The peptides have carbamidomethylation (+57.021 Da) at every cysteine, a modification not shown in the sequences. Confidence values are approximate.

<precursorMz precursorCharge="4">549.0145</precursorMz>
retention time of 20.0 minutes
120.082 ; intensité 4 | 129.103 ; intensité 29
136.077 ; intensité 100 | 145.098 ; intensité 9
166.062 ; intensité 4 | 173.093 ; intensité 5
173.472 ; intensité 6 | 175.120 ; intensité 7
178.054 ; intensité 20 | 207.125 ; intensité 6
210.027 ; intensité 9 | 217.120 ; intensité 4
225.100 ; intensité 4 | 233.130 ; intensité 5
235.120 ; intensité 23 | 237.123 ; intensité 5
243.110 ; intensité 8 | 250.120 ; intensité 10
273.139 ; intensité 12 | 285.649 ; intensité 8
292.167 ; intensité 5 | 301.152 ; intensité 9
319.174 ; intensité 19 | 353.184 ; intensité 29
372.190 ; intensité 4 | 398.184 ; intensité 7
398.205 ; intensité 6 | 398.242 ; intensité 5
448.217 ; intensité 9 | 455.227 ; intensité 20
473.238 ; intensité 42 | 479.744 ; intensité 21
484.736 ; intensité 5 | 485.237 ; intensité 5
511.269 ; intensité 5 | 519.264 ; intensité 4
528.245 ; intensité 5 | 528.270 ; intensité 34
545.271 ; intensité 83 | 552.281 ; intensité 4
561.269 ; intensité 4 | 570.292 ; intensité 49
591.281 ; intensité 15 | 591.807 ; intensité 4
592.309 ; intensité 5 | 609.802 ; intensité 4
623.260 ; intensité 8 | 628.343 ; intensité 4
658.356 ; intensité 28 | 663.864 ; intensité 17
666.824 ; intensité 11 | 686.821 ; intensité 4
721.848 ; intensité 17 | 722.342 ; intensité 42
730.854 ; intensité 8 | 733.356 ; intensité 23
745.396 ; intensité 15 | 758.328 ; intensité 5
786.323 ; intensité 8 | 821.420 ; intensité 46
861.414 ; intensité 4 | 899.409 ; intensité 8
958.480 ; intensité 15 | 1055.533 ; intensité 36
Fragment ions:
136.077,imm. Y
145.098,a2
173.093,b2
175.120,y1
207.125,internal PH-28
235.120,internal PH
237.123,b5^2
243.110,internal QN
273.139,y5^2
285.649,b6^2
301.152,internal KGD
319.174,y3
372.190,internal AKGD
398.184,internal YPH
398.205,internal KGDP
448.217,y4
455.227,b5-18
473.238,b5
479.744,y8^2
511.269,internal PHYI
519.264,y9-18^2
528.245,y5-17
528.270,y9^2
545.271,y5
552.281,b6-18
570.292,b6
609.802,y10^2
658.356,y6
666.824,y11^2
686.821,b12^2
721.848,y12-18^2
722.342,y12-17^2
730.854,y12^2
733.356,b7
821.420,y7
861.414,b8
958.480,y8
1055.533,y9
Plausible peptides:
#1 TAKGDPYQNYPHYIPEGSR	99%
PTMs: none | Monoisotopic mass: 2192.0287 Da | Precursor error: +0.1 ppm | Share of listed intensity explained: 76% | From protein: Hydrazine synthase subunit alpha (kuste2861, Q1Q0T2) | Location: 67-85 | Measured neutral mass: 2192.029 Da | Order not shown by the fragments: T1-A2, K3-D5, G17-S18

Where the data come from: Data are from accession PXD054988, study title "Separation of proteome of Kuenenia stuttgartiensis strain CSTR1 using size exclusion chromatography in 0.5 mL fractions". Taxonomy: Candidatus Kuenenia stuttgartensis. The proteins had been digested by trypsin. Instrument: Orbitrap Fusion (fragmentation by HCD).